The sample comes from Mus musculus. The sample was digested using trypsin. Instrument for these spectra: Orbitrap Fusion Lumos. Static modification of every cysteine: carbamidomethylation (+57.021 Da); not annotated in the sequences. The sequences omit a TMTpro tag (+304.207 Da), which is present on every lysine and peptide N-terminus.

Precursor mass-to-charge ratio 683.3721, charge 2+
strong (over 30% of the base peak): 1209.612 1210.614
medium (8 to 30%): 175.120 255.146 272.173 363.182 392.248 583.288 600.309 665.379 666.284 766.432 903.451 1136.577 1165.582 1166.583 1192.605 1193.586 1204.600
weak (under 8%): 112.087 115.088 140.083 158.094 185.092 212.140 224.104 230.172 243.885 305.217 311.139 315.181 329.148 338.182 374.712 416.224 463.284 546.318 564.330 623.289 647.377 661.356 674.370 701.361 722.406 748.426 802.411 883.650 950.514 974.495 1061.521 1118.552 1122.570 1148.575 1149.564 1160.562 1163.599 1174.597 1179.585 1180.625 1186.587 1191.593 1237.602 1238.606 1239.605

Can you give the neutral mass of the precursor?
1364.730 Da, which is the difference m/z − 1.00728 multiplied by 2.

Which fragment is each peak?
ion	m/z
y1 +R	175.120
y2 +P	272.173
y4 +GS	416.224
y6 +PS	600.309
y7 +T	701.361
y8 +T	802.411
y9 +T	903.451
y10 +A	974.495
b1 +S	392.248
b2 +A	463.284
b3 +T	564.330
b4 +T	665.379
b5 +T	766.432
b7 +PS	950.514
y1-NH3	158.094
y2-NH3	255.146
y6-NH3	583.288
b3-H2O	546.318
b4-H2O	647.377
b5-H2O	748.426
p-H2O++	674.370
internal-PSGS	329.148
immonium R-NH3	112.087
whole tag	305.217

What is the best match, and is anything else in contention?
#1 SATTTPSGSPR | high, 99%

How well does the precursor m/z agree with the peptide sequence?
Theoretical m/z 683.3683; mass error +5.6 ppm.

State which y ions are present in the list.
y1, y2, y4, y6, y7, y8, y9 and y10.